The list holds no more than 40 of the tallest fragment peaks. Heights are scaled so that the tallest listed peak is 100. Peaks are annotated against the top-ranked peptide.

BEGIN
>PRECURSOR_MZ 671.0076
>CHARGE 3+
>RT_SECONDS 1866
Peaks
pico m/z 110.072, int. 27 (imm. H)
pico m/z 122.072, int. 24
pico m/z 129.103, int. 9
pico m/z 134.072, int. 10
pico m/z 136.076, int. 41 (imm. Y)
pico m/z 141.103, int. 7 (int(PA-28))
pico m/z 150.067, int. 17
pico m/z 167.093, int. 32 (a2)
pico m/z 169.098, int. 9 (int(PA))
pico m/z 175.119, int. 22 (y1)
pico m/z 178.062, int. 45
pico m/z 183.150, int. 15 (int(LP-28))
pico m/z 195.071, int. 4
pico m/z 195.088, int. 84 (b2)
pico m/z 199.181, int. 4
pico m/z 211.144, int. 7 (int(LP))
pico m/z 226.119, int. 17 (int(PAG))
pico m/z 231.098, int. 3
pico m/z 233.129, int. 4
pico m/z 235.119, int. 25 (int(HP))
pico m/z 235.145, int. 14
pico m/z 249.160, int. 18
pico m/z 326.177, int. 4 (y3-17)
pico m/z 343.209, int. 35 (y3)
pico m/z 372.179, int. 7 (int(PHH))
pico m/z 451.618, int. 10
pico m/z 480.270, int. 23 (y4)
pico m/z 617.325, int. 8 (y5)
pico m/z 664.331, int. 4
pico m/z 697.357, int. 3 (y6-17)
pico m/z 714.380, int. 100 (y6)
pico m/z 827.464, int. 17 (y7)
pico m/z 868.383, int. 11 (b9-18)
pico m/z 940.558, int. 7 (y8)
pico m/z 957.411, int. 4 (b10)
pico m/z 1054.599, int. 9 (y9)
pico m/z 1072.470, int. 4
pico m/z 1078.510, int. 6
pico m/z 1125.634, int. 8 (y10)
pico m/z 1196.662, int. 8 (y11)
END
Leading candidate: GHPAGMTYAANILPHHPAR (0.99)
Elemental formula: C89H135N29O23S
Monoisotopic mass: 2010.0006 Da
Precursor mass error: +0.2 ppm
Source protein: Acid-sensing ion channel 1 (ASIC1, P78348)
Position in protein: 502-520
Taxon: Homo sapiens
Measured neutral mass: 2010.001 Da
Order not shown by the fragments: G1-H2, P3-Y8, P17-A18

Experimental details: Organism: Homo sapiens. Digest: trypsin. The spectra were recorded with HCD fragmentation.